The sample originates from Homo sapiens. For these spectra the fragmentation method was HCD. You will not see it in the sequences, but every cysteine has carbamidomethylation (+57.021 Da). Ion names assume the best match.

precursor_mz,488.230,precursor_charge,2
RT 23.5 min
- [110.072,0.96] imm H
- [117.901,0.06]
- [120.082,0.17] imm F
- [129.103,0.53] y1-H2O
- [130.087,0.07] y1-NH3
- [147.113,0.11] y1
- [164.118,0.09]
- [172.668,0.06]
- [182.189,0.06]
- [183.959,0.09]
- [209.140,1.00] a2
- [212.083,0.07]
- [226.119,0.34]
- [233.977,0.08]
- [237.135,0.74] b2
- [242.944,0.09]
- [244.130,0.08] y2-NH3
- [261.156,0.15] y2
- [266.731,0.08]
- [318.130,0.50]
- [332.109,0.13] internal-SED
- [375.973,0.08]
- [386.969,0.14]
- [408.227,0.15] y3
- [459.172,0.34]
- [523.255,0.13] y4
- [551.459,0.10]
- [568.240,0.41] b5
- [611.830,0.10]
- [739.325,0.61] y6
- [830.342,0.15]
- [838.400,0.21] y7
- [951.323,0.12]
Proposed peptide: HVSEDFNK
How sure: 99%
Alternatives: none close
Formula: C42H62N12O15
Calculated mass: 974.4458 Da
Bonds covered: 6 of 7
Taxon: Homo sapiens